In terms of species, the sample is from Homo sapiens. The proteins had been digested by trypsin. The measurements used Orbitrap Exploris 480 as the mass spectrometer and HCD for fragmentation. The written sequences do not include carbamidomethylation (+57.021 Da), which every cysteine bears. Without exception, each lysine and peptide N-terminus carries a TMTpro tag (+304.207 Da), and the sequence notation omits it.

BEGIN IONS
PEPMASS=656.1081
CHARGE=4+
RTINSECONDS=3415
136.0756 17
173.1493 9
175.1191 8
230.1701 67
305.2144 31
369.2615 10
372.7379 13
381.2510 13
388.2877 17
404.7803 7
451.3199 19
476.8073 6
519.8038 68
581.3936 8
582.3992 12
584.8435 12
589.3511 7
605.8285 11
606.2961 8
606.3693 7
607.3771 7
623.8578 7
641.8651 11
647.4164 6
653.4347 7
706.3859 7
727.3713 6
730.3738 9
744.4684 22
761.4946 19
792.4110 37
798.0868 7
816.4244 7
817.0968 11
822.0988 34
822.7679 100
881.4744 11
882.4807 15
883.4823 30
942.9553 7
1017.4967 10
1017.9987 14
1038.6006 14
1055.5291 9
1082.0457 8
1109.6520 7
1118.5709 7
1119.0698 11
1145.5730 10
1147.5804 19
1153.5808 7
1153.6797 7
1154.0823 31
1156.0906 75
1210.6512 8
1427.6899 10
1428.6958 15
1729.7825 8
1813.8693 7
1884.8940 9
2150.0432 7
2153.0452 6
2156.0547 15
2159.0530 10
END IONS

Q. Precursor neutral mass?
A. 2620.403 Da, the result of (m/z minus 1.00728) times 4.

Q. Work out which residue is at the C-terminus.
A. That is lysine (K).

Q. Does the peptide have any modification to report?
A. No, none.

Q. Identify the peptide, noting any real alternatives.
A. KASGSENEGDYNPGRK (confidence 99%)

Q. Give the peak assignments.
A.
  136.0756 imm Y
  305.2144 intact tag
  369.2615 b1^2+
  372.7379 y4-NH3^2+
  381.2510 y4^2+
  404.7803 b2^2+
  451.3199 y1
  476.8073 b4^2+
  519.8038 y6^2+
  584.8435 b6^2+
  605.8285 y8^2+
  641.8651 b7^2+
  647.4164 y3-NH3
  706.3859 b8^2+
  727.3713 y10^2+
  744.4684 y4-NH3
  761.4946 y4
  792.4110 b10^2+
  942.9553 y15^2+
  1038.6006 y6
  1210.6512 y8
  1813.8693 y14
  1884.8940 y15

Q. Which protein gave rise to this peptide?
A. DNA topoisomerase 2-beta (TOP2B, Q02880), residues 1548 to 1563.

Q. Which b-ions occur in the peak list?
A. b1, b2, b4, b6, b7, b8 and b10.

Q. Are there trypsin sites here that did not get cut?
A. 2: after K1 and R15.

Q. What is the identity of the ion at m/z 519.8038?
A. The signal at m/z 519.8038 corresponds to y6^2+, namely the last 6 residues (YNPGRK), charge 2+.